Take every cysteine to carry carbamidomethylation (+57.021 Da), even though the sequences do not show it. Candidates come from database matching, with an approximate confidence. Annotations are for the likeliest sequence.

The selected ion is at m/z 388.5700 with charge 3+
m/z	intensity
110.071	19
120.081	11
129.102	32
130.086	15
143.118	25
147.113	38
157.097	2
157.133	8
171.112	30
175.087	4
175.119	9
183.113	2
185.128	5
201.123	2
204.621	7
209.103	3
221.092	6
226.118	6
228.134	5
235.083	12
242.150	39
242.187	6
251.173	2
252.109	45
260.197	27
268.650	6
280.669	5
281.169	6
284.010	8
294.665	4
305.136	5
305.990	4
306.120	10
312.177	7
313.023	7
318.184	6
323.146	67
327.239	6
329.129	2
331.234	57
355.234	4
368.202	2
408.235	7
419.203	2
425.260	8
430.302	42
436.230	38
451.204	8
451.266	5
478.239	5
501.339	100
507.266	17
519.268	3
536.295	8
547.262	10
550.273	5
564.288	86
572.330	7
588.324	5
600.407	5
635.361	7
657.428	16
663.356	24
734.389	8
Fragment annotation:
110.071  Imm-H
129.102  y1-H2O
130.086  y1-NH3
143.118  VA-CO internal
147.113  y1
157.097  GV internal
157.133  AI-CO internal
171.112  VA internal
185.128  AI internal
209.103  HA internal
228.134  AGV internal
235.083  b2-NH3
242.150  IAG internal
242.187  y2-H2O
251.173  y5 2+
252.109  b2
260.197  y2
305.136  b3-H2O
306.120  b3-NH3
323.146  b3
331.234  y3
355.234  AVAL internal
408.235  a4
419.203  b4-NH3
430.302  y4
436.230  b4
501.339  y5
507.266  b5
536.295  a6
547.262  b6-NH3
564.288  b6
600.407  y6
635.361  a7
657.428  y7
663.356  b7
734.389  b8
Call: NHAIAGVAVALK (confidence 99%)
Chemical formula: C52H90N16O14; Calculated monoisotopic mass: 1162.6822 Da; Matched intensity: 84%; Cleavages seen: 10 of 11; Organism: Homo sapiens; Precursor neutral mass: 1162.688 Da

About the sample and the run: The sample under study is from Homo sapiens. MS2 fragmentation method: HCD.